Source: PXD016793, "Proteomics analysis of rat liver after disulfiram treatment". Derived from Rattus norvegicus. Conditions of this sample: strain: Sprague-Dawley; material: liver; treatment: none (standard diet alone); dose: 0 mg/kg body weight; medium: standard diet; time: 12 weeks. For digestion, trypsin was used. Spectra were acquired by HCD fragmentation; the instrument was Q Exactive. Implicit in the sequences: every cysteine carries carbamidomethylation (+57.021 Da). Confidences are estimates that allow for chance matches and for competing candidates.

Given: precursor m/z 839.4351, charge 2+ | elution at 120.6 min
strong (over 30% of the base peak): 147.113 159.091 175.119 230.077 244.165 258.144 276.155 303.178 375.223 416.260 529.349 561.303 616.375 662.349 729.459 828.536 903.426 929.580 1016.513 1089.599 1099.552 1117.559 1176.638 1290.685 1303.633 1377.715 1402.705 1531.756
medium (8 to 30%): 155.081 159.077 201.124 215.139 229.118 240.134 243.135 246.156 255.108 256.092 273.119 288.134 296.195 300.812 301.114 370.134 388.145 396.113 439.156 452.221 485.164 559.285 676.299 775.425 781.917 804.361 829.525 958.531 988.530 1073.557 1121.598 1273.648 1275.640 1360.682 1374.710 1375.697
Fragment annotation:
y1 147.113
immonium W 159.091
b2-NH3 255.108
y2-H2O 258.144
y2 276.155
y3 375.223
b7²⁺ 452.221
b9²⁺ 559.285
y4 561.303
y5 662.349
b5 676.299
y6 775.425
y12²⁺ 781.917
b6 804.361
b7 903.426
b8 1016.513
b9-H2O 1099.552
b9 1117.559
a10 1275.640
b10 1303.633
a11 1374.710
b11 1402.705
b12 1531.756
Putative peptide: DREFQQVLTWVEK - 0.99
Calculated mass: 1676.8522 Da
Measured neutral mass: 1676.856 Da
Stretches of unproven order: R2-Q5